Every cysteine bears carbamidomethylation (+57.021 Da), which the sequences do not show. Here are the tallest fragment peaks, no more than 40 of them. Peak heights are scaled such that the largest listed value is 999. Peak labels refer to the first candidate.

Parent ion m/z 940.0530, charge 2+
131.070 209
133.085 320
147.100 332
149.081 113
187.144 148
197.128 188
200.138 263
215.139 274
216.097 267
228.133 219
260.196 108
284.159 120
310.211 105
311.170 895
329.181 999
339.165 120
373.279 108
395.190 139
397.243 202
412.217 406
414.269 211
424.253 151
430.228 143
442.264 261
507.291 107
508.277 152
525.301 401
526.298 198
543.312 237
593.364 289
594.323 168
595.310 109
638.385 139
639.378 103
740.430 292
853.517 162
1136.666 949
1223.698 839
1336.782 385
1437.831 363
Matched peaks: 260.196 is y2 +LK, 373.279 is y3 +L, 593.364 is y5 +GY, 740.430 is y6 +F, 853.517 is y7 +I, 1136.666 is y10 +PSV, 1223.698 is y11 +S, 1336.782 is y12 +L, 1437.831 is y13 +T, 215.139 is b2 +IT, 329.181 is b3 +N, 442.264 is b4 +L, 543.312 is b5 +T, 197.128 is b2-H2O, 311.170 is b3-H2O, 424.253 is b4-H2O, 525.301 is b5-H2O, 638.385 is b6-H2O, 187.144 is a2, 414.269 is a4, 200.138 is internal-NL-CO, 216.097 is internal-TN, 228.133 is internal-NL, 284.159 is internal-PSV, 397.243 is internal-PSVI, 430.228 is internal-TNLT
Proposed peptide: ITNLTLSPSVIFGYLLK (prob. 99%)
Chemical formula: C90H147N19O24
Calculated monoisotopic mass: 1878.0866 Da
Intensity explained: 77%
Bonds covered: 11 of 16
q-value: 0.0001
Measured neutral mass: 1878.091 Da

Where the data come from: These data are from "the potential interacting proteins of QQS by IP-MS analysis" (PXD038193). Source organism: Arabidopsis thaliana. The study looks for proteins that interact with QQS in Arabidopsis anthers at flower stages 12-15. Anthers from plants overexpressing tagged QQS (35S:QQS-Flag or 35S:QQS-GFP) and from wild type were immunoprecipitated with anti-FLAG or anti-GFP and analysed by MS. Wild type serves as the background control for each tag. The sample: material: anthers; time: flower stage 12-15; genotype: QQS overexpression (35S:QQS-GFP); extract: anti-GFP immunoprecipitation. Protease used: trypsin. Setup: LTQ, HCD.